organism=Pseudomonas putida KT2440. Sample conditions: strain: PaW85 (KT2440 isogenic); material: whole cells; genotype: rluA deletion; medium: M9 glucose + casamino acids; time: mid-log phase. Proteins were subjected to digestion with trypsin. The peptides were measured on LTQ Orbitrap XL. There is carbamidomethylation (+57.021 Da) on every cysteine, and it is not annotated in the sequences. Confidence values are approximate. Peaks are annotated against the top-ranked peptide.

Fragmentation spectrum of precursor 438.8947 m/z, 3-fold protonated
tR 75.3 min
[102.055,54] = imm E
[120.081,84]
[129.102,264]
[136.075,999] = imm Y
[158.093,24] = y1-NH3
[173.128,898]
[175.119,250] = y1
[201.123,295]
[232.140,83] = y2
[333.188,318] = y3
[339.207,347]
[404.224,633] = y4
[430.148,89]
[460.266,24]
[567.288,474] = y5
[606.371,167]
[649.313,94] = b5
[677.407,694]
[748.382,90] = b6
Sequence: YKVEEVYATGR
Match probability: 0.99
Modified residues: none
Chemical formula: C59H91N15O19
Mass error: +0.5 ppm
Explained intensity: 51%
Bond coverage: 6 of 10
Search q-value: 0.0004
Taxon: Pseudomonas putida
Stretches of unproven order: Y1-E5